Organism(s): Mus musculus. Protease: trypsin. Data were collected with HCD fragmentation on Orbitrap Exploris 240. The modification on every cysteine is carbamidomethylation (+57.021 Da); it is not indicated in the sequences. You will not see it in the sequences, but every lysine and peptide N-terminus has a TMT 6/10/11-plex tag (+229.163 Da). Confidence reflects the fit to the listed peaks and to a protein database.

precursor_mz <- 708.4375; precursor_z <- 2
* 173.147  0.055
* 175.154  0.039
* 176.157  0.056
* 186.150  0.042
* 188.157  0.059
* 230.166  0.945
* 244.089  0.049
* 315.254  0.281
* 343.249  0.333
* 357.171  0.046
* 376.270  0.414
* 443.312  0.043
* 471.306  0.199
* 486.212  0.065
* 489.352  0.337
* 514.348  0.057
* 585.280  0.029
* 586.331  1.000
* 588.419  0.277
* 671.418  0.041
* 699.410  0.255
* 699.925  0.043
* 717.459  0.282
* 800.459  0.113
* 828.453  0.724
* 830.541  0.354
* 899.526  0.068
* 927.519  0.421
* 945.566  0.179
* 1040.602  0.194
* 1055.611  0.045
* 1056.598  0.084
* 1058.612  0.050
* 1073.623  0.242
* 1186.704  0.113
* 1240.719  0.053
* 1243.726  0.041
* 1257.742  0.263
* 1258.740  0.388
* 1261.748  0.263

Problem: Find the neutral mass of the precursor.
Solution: 1414.860 Da; that is (m/z − 1.00728) times 2.

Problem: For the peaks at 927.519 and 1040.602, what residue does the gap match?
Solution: They sit 113.083 apart, and that matches leucine or isoleucine (L/I) (residue mass 113.084).

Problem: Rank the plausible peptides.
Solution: IQDIEVLK
How sure: 0.99

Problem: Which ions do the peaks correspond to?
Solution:
cleaved tag 230.166
internal QD 244.089
a1 315.254
b1 343.249
internal QDI 357.171
y1 376.270
a2 443.312
b2 471.306
internal QDIE 486.212
y2 489.352
b3 586.331
y3 588.419
a4 671.418
b4 699.410
p-NH3^2 699.925
y4 717.459
a5 800.459
b5 828.453
y5 830.541
a6 899.526
b6 927.519
y6 945.566
b7 1040.602
y7-H2O 1055.611
y7-NH3 1056.598
y7 1073.623

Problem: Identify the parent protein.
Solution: Leucine-rich glioma-inactivated protein 1 (Lgi1, Q9JIA1), residues 321 to 328.

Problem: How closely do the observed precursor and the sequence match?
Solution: Theoretical m/z = 708.4473, thus error = -13.9 ppm.